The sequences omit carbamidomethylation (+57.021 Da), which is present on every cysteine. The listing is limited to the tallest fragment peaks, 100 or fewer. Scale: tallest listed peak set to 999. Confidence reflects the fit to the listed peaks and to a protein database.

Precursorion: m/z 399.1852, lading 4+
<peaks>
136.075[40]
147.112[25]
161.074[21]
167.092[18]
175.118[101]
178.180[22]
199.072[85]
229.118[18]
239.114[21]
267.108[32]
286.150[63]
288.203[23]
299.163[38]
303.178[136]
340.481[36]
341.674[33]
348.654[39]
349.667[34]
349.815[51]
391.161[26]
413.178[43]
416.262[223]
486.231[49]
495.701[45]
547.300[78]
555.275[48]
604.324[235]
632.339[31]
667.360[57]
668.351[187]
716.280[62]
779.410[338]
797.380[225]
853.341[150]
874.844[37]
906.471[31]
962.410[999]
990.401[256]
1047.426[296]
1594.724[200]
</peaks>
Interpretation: HEEREDGHGMIQR
Probability: 0.99
Monoisotopic mass: 1592.7114 Da; Backbone bonds with an ion: 8 of 12; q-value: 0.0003; Species: Drosophila melanogaster
Matched peaks:
* 175.118 = y1+
* 303.178 = y2+
* 416.262 = y3+
* 547.300 = y4+
* 604.324 = y5+
* 486.231 = y12+++
* 267.108 = b2+
* 853.341 = b7+
* 990.401 = b8+
* 495.701 = b8++
* 1047.426 = b9+
* 349.815 = b9+++
* 286.150 = y2-NH3+
* 239.114 = a2+
* 962.410 = a8+

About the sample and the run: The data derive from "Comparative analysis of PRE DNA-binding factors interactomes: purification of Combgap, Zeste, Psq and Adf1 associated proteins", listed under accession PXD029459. Species: Drosophila melanogaster. Sample details: strain: S2 cells; material: nuclear extract; extract: immunoprecipitation eluate. Proteins were proteolysed with trypsin. Mass spectrometer: Orbitrap Fusion Lumos.